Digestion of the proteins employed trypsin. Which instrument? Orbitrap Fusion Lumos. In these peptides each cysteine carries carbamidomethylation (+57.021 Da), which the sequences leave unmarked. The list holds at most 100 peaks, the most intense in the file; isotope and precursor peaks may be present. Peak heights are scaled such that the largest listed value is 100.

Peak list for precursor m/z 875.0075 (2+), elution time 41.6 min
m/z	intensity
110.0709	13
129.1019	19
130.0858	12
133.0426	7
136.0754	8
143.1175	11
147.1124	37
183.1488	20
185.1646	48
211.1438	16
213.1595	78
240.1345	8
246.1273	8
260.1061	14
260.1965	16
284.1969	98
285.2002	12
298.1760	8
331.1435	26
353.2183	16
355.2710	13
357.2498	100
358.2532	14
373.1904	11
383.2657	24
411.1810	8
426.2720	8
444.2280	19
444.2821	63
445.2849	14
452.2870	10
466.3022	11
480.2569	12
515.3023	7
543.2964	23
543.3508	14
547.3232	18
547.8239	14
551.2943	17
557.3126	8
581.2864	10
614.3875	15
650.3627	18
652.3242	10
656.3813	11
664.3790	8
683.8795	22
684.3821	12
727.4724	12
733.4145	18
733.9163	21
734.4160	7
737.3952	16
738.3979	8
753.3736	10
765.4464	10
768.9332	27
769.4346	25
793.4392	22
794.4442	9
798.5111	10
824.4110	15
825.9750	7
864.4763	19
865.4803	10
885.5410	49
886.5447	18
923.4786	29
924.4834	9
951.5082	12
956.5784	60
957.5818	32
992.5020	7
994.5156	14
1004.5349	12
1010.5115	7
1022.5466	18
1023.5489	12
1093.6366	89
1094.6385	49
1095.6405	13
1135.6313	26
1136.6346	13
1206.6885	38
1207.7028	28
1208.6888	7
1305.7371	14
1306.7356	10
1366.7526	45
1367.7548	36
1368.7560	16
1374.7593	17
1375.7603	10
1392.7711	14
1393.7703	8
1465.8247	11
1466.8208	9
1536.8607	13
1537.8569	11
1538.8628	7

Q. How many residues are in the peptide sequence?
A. 17 amino acid residues.

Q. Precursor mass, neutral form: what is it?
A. 1748.000 Da, calculated as (m/z − 1.00728) × 2.

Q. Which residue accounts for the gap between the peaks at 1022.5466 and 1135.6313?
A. The gap is 113.0847, which matches leucine or isoleucine (L/I), residue mass 113.0841.

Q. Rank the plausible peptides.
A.
* VIAVCIHASALAVSPLK	very strong, 99%

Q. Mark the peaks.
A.
mz,ion
147.1124,y1 +K
260.1965,y2 +L
357.2498,y3 +P
444.2821,y4 +S
543.3508,y5 +V
614.3875,y6 +A
727.4724,y7 +L
798.5111,y8 +A
885.5410,y9 +S
956.5784,y10 +A
1093.6366,y11 +H
547.3232,y11^2+
1366.7526,y13 +CI
683.8795,y13^2+
1465.8247,y14 +V
733.4145,y14^2+
1536.8607,y15 +A
768.9332,y15^2+
213.1595,b2 +VI
284.1969,b3 +A
383.2657,b4 +V
543.2964,b5 +C
656.3813,b6 +I
793.4392,b7 +H
864.4763,b8 +A
951.5082,b9 +S
1022.5466,b10 +A
1135.6313,b11 +L
1305.7371,b13 +AV
1392.7711,b14 +S
129.1019,y1-H2O
130.0858,y1-NH3
426.2720,y4-H2O
1004.5349,b10-H2O
1374.7593,b14-H2O
185.1646,a2
355.2710,a4
515.3023,a5
765.4464,a7
183.1488,internal PL-CO
211.1438,internal PL
260.1061,internal VC
298.1760,internal SPL
331.1435,internal AVC
373.1904,internal VCI
411.1810,internal CIH
444.2280,internal IAVC
110.0709,Imm-H
133.0426,Imm-C(cam)
285.2002,b3 iso1
358.2532,y3 iso1
445.2849,y4 iso1
547.8239,y11^2+ iso1
684.3821,y13^2+ iso1
733.9163,y14^2+ iso1
734.4160,y14^2+ iso2
769.4346,y15^2+ iso1
794.4442,b7 iso1
865.4803,b8 iso1
886.5447,y9 iso1
957.5818,y10 iso1
1023.5489,b10 iso1
1094.6385,y11 iso1
1095.6405,y11 iso2
1136.6346,b11 iso1
1306.7356,b13 iso1
1367.7548,y13 iso1
1368.7560,y13 iso2
1375.7603,b14-H2O iso1
1393.7703,b14 iso1
1466.8208,y14 iso1
1537.8569,y15 iso1
1538.8628,y15 iso2

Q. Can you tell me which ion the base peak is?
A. Peak m/z 357.2498 -> y3: the last 3 residues (PLK), charge 1+.

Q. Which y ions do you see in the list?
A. y1, y2, y3, y4, y5, y6, y7, y8, y9, y10, y11, y13, y14 and y15.

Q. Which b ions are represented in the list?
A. b2, b3, b4, b5, b6, b7, b8, b9, b10, b11, b13 and b14.

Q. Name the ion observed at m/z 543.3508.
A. The signal at m/z 543.3508 corresponds to y5, namely the last 5 residues (VSPLK), charge 1+.